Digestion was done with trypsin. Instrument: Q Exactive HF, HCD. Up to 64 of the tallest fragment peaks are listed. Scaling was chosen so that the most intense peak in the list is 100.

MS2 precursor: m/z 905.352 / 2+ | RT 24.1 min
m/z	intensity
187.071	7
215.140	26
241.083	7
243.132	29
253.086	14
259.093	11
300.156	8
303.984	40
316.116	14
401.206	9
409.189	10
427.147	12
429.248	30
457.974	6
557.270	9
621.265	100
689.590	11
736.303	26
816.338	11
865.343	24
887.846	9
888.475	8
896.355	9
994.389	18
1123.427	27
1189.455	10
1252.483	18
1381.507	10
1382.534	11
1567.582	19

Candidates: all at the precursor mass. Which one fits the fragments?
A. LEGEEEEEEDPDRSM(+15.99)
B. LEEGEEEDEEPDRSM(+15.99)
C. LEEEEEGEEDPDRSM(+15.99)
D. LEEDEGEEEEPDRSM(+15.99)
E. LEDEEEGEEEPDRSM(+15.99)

A, that is, LEGEEEEEEDPDRSM(+15.99). Series b and y, matched ions: 14 for A, 11 for B, 10 for C, 6 for D and 6 for E.

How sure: 99%
Identified fragments: 253.086 is y2, 409.189 is y3, 621.265 is y5, 736.303 is y6, 865.343 is y7, 994.389 is y8, 1123.427 is y9, 1252.483 is y10, 1381.507 is y11, 1567.582 is y13, 243.132 is b2, 300.156 is b3, 816.338 is b7, 1189.455 is b10, 557.270 is y5-CH4SO, 215.140 is a2, 896.355 is p-H2O++, 187.071 is int. EG, 241.083 is int. EE-H2O, 259.093 is int. EE, 316.116 is int. EGE